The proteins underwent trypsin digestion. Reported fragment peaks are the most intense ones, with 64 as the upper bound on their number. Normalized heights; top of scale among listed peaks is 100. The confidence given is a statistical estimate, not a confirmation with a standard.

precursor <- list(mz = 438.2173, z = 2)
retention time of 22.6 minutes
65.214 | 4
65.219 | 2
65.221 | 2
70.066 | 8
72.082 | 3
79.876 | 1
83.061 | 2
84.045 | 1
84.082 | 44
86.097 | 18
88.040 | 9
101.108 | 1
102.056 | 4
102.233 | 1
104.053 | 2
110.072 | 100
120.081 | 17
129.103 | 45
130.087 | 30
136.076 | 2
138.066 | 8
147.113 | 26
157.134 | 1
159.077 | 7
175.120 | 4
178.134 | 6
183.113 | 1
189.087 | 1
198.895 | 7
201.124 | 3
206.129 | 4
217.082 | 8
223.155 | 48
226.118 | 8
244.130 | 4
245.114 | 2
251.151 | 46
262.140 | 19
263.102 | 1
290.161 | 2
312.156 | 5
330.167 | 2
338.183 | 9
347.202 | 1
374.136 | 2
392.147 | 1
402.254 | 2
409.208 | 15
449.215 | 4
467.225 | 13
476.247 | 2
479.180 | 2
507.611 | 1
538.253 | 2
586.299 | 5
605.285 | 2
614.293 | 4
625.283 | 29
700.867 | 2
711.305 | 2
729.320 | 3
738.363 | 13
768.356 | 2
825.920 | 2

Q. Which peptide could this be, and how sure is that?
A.
  HLSEFDK (99%)

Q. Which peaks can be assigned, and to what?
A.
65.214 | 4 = unassigned
65.219 | 2 = unassigned
65.221 | 2 = unassigned
70.066 | 8 = unassigned
72.082 | 3 = unassigned
79.876 | 1 = unassigned
83.061 | 2 = unassigned
84.045 | 1 = imm(E-H2O)
84.082 | 44 = imm(K-NH3)
86.097 | 18 = imm(L/I)
88.040 | 9 = imm(D)
101.108 | 1 = imm(K)
102.056 | 4 = imm(E)
102.233 | 1 = unassigned
104.053 | 2 = unassigned
110.072 | 100 = imm(H)
120.081 | 17 = imm(F)
129.103 | 45 = y1-H2O+
130.087 | 30 = y1-NH3+
136.076 | 2 = unassigned
138.066 | 8 = unassigned
147.113 | 26 = y1+
157.134 | 1 = unassigned
159.077 | 7 = unassigned
175.120 | 4 = unassigned
178.134 | 6 = unassigned
183.113 | 1 = int LS-H2O
189.087 | 1 = int SE-CO
198.895 | 7 = unassigned
201.124 | 3 = int LS
206.129 | 4 = unassigned
217.082 | 8 = int SE
223.155 | 48 = a2+
226.118 | 8 = unassigned
244.130 | 4 = y2-H2O+
245.114 | 2 = y2-NH3+
251.151 | 46 = b2+
262.140 | 19 = y2+
263.102 | 1 = int FD
290.161 | 2 = unassigned
312.156 | 5 = int LSE-H2O
330.167 | 2 = int LSE
338.183 | 9 = b3+
347.202 | 1 = unassigned
374.136 | 2 = int EFD-H2O
392.147 | 1 = int EFD
402.254 | 2 = unassigned
409.208 | 15 = y3+
449.215 | 4 = b4-H2O+
467.225 | 13 = b4+
476.247 | 2 = unassigned
479.180 | 2 = int SEFD
507.611 | 1 = unassigned
538.253 | 2 = y4+
586.299 | 5 = a5+
605.285 | 2 = unassigned
614.293 | 4 = b5+
625.283 | 29 = y5+
700.867 | 2 = unassigned
711.305 | 2 = b6-H2O+
729.320 | 3 = b6+
738.363 | 13 = y6+
768.356 | 2 = unassigned
825.920 | 2 = unassigned

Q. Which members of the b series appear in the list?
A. b2, b3, b4, b5 and b6.

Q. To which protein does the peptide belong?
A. 60S acidic ribosomal protein P0 (C4PZS5), residues 20 to 26.